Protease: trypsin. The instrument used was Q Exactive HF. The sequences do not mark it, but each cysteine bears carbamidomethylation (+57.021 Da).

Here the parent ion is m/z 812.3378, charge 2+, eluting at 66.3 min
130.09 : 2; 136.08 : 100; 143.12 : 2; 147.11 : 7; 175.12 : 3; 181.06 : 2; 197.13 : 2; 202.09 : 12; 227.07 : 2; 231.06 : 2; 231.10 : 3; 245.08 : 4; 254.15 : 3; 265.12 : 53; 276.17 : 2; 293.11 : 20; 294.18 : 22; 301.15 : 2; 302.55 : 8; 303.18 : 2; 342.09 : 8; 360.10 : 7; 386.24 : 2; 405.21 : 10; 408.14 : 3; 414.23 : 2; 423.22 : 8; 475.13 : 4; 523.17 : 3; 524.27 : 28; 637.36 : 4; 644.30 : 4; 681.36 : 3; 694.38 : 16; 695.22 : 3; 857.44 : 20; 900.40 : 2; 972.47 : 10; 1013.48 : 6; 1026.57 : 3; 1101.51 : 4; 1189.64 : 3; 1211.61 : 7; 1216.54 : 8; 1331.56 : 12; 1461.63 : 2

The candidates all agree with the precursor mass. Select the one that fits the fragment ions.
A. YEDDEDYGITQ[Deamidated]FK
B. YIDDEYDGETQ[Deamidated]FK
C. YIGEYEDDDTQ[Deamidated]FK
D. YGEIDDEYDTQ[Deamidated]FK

Final answer: A, YEDDEDYGITQ[Deamidated]FK.

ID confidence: very high, 99%
Fragment annotation: y1-NH3 at 130.09; imm(Y) at 136.08; y1 at 147.11; int ED-H2O at 227.07; int DD at 231.06; int TQ[Deamidated] at 231.10; int ED at 245.08; a2 at 265.12; y2-H2O at 276.17; b2 at 293.11; y2 at 294.18; int EDD-H2O at 342.09; int EDD at 360.10; y3-H2O at 405.21; b3 at 408.14; y3 at 423.22; int DDED at 475.13; b4 at 523.17; y4 at 524.27; y5 at 637.36; y6 at 694.38; y7 at 857.44; y8 at 972.47; y9 at 1101.51; y10 at 1216.54; y11 at 1331.56